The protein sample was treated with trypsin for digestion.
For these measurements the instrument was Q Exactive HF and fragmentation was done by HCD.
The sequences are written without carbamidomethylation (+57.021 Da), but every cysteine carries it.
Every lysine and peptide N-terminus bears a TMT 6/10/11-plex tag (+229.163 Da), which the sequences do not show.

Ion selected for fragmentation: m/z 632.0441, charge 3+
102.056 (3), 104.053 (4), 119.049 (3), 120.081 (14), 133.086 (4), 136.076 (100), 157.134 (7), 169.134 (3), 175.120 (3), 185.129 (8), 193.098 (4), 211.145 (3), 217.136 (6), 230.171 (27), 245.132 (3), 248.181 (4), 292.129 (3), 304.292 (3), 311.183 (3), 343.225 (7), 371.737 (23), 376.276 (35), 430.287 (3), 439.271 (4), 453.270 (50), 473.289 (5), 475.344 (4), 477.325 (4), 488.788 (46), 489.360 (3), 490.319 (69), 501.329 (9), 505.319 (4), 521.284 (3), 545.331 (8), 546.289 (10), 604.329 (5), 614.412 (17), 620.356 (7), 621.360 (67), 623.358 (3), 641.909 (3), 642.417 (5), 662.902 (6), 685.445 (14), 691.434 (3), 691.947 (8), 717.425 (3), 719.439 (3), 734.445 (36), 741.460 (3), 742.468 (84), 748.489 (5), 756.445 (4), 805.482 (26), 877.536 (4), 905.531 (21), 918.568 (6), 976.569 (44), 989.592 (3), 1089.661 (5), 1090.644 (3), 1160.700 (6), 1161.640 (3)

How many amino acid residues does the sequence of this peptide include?
14 residues long.

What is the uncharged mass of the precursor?
Applying (m/z − 1.00728) × 3 yields 1893.110 Da.

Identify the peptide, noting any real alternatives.
TVAIAGYALALMNK
Posterior probability: 0.90

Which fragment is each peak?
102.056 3 ?
104.053 4 immonium M
119.049 3 ?
120.081 14 ?
133.086 4 ?
136.076 100 immonium Y
157.134 7 int AI-CO
169.134 3 ?
175.120 3 ?
185.129 8 int AI
193.098 4 ?
211.145 3 ?
217.136 6 int LM-CO
230.171 27 tag ion
245.132 3 int LM
248.181 4 ?
292.129 3 int AGY
304.292 3 ?
311.183 3 y3++
343.225 7 ?
371.737 23 ?
376.276 35 y1
430.287 3 b2
439.271 4 ?
453.270 50 ?
473.289 5 y2-NH3
475.344 4 ?
477.325 4 ?
488.788 46 ?
489.360 3 ?
490.319 69 y2
501.329 9 b3
505.319 4 ?
521.284 3 ?
545.331 8 ?
546.289 10 ?
604.329 5 y3-NH3
614.412 17 b4
620.356 7 ?
621.360 67 y3
623.358 3 ?
641.909 3 ?
642.417 5 ?
662.902 6 ?
685.445 14 b5
691.434 3 ?
691.947 8 ?
717.425 3 y4-NH3
719.439 3 ?
734.445 36 y4
741.460 3 ?
742.468 84 b6
748.489 5 ?
756.445 4 ?
805.482 26 y5
877.536 4 a7
905.531 21 b7
918.568 6 y6
976.569 44 b8
989.592 3 ?
1089.661 5 b9
1090.644 3 ?
1160.700 6 b10
1161.640 3 ?

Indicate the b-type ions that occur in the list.
b2, b3, b4, b5, b6, b7, b8, b9 and b10.

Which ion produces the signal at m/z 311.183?
At m/z 311.183: y3++, corresponding to the last 3 residues (MNK), charge 2+.

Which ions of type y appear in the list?
y1, y2, y3, y4, y5 and y6.